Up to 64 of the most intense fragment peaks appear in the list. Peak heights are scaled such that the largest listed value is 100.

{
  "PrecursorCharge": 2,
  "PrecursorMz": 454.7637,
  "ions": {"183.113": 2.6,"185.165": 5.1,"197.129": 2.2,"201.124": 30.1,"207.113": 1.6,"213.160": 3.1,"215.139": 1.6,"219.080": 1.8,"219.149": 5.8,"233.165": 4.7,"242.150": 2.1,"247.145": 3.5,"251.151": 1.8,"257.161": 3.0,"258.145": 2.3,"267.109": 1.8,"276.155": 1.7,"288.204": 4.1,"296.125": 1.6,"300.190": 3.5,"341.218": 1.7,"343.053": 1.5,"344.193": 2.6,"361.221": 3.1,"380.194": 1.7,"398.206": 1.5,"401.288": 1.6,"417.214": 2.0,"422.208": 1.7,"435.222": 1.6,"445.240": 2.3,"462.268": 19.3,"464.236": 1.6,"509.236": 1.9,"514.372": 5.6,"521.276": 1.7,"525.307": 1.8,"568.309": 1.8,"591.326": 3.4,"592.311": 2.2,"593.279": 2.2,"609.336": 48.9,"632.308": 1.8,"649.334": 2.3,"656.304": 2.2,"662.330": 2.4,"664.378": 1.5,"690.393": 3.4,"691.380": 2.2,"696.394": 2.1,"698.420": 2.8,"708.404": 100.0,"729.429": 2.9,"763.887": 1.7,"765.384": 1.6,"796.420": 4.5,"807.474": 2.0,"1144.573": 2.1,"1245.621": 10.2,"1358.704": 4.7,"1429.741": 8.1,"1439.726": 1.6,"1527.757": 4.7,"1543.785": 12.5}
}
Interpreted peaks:
b2-H2O+: 183.11
b2+: 201.12
VF-CO internal: 219.15
VF internal: 247.15
y2-NH3+: 257.16
b3+: 300.19
y3-NH3+: 344.19
y3+: 361.22
VFTS internal: 435.22
y4-NH3+: 445.24
y4+: 462.27
y5-H2O+: 591.33
y5-NH3+: 592.31
y5+: 609.34
y6-H2O+: 690.39
y6-NH3+: 691.38
y6+: 708.40
y7+: 807.47
First choice: TVVFTSVR
Match confidence: very strong
Other possibilities: n/a
Explained intensity: 64%
Backbone bonds with an ion: 5 of 7
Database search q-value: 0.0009
Neutral mass: 907.513 Da

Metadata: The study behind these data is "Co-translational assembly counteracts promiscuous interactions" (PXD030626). The sample originates from Saccharomyces cerevisiae. Sample details: material: affinity pull-down eluate. Proteins were proteolysed with trypsin. Acquisition instrument: Orbitrap Fusion Lumos. Where isotope peaks gave a fragment's charge, it was converted to its singly charged m/z.